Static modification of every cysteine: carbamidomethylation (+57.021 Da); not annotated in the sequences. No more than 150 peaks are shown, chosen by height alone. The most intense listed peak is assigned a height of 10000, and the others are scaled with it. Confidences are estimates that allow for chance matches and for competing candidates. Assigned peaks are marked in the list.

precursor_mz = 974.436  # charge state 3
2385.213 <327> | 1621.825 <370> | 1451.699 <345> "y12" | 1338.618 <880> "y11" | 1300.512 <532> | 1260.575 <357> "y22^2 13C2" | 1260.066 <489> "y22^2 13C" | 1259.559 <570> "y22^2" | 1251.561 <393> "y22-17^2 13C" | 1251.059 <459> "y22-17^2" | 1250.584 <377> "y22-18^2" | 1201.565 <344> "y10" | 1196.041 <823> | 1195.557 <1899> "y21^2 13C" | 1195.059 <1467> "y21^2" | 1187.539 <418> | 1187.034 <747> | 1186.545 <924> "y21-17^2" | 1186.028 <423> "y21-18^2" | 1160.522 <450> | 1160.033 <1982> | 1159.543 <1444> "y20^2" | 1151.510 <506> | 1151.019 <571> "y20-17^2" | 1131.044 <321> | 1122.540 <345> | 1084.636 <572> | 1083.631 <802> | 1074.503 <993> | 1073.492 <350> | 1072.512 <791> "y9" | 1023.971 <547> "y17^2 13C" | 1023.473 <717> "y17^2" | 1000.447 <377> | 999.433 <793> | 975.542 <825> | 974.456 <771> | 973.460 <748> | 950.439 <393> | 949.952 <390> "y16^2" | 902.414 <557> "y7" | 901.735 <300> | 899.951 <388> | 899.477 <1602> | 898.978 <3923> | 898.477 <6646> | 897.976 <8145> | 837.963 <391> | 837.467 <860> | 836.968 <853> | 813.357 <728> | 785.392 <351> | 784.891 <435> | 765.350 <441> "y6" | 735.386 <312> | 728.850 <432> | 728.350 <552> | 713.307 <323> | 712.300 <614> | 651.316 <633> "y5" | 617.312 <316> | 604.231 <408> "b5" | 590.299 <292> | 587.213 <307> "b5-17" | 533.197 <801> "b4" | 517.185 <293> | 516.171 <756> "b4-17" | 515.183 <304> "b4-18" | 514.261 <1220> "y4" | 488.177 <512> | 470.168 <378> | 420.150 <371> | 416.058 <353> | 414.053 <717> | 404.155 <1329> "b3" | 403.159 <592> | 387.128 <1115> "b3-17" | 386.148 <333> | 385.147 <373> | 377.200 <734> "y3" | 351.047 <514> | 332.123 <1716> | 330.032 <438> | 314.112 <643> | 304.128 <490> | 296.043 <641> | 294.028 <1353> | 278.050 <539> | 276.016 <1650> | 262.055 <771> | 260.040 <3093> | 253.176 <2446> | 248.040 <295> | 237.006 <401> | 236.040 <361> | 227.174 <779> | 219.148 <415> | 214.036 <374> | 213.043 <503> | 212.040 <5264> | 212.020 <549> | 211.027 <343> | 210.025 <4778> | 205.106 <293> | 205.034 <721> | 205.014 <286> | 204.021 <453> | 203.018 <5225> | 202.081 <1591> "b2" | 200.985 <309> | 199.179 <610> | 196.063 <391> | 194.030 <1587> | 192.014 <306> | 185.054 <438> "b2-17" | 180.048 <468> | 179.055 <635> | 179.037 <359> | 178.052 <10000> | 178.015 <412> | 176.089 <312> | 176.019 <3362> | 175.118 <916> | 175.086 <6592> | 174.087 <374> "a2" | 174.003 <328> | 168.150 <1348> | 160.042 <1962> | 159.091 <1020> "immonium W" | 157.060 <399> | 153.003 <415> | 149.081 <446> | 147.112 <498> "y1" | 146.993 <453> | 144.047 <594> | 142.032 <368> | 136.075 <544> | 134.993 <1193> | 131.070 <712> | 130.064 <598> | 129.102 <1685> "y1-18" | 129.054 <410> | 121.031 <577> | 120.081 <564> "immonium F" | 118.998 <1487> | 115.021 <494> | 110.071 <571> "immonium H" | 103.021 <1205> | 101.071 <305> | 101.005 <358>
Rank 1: SNW(+15.99)EAGNTFTCSVLHEGLHNHHTEK - 90%
Mods: oxidation on W3
Backbone bonds with an ion: 16 of 24
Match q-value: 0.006
Measured neutral mass: 2920.286 Da

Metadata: Source species: Mus musculus. Sample details: strain: C57BL/6; material: testis lysate; treatment: control mouse IgG immunoprecipitation; extract: co-immunoprecipitation on Protein G beads. The digest was prepared with trypsin. Which instrument and fragmentation? Q Exactive HF and HCD.